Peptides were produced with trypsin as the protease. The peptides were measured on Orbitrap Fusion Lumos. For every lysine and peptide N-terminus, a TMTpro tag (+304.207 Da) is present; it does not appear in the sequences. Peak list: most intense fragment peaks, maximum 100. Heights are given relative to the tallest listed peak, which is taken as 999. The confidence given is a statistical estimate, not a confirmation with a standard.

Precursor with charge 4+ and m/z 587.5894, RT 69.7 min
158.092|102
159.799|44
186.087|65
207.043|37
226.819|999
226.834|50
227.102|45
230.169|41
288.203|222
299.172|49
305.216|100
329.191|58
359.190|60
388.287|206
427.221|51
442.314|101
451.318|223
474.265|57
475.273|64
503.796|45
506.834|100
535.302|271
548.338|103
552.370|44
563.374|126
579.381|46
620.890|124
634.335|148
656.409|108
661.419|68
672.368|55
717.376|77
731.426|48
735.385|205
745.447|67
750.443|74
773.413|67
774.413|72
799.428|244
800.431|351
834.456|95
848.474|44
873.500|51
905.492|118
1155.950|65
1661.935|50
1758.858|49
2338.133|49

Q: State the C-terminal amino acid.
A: Lysine, i.e. K.

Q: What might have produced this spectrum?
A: DVDTLGMADIEKK
Confidence in the match: 99%

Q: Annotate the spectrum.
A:
y1 +K	451.318
y2(2+) +K	442.314
y3(2+) +E	506.834
y4(2+) +I	563.374
y5(2+) +D	620.890
y6(2+) +A	656.409
y8(2+) +GM	750.443
b3 +DVD	634.335
b4 +T	735.385
b5 +L	848.474
b6 +G	905.492
b4-H2O	717.376
whole tag	305.216
Another precursor seems to contribute: TEPLQITTELPGR (3+), giving y3 329.191, b2 535.302, y6 672.368, y7 773.413, b5 873.500